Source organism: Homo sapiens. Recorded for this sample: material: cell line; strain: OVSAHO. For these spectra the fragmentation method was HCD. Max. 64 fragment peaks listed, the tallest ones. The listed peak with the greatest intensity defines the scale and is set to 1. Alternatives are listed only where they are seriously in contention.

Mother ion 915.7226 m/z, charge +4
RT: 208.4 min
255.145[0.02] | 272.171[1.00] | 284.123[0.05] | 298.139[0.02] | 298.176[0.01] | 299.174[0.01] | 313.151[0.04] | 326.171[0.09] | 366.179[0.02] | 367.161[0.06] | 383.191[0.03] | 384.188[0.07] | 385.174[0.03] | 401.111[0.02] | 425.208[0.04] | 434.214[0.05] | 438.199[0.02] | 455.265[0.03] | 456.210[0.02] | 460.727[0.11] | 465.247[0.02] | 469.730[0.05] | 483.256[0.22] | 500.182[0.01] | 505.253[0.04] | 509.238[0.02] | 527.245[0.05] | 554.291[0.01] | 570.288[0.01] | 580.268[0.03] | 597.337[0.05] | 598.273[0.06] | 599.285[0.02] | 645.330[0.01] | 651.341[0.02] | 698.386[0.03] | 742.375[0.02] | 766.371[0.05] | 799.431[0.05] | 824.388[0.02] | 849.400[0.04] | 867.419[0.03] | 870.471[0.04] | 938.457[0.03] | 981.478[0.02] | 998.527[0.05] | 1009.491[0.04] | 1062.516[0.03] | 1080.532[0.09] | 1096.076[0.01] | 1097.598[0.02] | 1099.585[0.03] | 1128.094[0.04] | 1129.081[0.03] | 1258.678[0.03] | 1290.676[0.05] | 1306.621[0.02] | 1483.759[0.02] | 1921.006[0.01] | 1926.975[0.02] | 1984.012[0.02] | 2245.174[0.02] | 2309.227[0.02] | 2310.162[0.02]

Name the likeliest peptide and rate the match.
1. PQSAVPADTAAAPEVGPVLRPLYM[Oxidation]DVQATTPLDPR 99%

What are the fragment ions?
y2 = 272.171, b5 = 483.256, b12 = 1080.532, PEV internal = 326.171, b4 = 384.188, b4-NH3 = 367.161, y23++ = 1290.676, PAD internal = 284.123, y9 = 998.527, y5 = 597.337, b8 = 766.371, y7 = 799.431, PADTAA internal = 527.245, b9-H2O = 849.400, y20++ = 1128.094, b11 = 1009.491, y8 = 870.471, b3 = 313.151, VPAD internal = 383.191, b9 = 867.419, y19++ = 1099.585, PADT internal = 385.174, b10 = 938.457, y23-CH4SO++ = 1258.678, y6 = 698.386, b12-H2O = 1062.516, y10 = 1097.598, y17-H2O = 1984.012, y2-NH3 = 255.145, b4-H2O = 366.179, b5-H2O = 465.247, APE internal = 298.139, b7 = 651.341, PADTA internal = 456.210, b14 = 1306.621, y5++ = 299.174

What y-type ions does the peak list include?
y2, y5, y6, y7, y8, y9, y10, y19, y20 and y23.

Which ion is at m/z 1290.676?
m/z 1290.676 is due to y23++, that is, the last 23 residues (PEVGPVLRPLYMDVQATTPLDPR), charge 2+.

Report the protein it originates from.
Cysteine desulfurase (NFS1, Q9Y697), residues 38 to 72.